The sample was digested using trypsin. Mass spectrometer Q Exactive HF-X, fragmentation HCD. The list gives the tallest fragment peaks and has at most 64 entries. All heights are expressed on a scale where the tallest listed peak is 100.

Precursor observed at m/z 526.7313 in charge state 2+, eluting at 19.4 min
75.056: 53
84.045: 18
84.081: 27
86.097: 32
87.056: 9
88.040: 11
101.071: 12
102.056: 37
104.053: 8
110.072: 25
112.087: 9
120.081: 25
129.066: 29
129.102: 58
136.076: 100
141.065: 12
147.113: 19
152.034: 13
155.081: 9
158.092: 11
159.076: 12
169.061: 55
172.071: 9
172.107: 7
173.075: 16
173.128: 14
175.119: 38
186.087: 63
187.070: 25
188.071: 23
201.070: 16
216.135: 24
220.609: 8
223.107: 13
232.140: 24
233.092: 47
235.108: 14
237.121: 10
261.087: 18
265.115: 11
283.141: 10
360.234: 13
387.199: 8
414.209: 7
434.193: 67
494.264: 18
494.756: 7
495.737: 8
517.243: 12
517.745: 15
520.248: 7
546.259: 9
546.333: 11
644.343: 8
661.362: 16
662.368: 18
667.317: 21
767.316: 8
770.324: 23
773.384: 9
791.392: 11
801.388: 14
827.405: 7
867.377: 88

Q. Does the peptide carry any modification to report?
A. No, there is none to report.

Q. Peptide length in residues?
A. It contains 9 residues.

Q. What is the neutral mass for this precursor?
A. The expression (m/z − 1.00728) × 2 evaluates to 1051.448 Da.

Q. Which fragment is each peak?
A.
| m/z | ion |
|---|---|
| 175.119 | y1 +R |
| 667.317 | y5 |
| 770.324 | y6 +C |
| 867.377 | y7 +P |
| 434.193 | y7²⁺ |
| 186.087 | b2 +GQ |
| 283.141 | b3 +P |
| 169.061 | b2-NH3 |
| 158.092 | a2 |
| 84.045 | immonium Q-NH3 |
| 87.056 | immonium N |
| 101.071 | immonium Q |
| 112.087 | immonium R-NH3 |
| 136.076 | immonium Y |

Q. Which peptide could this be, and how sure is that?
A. GQPCSQNYR 95%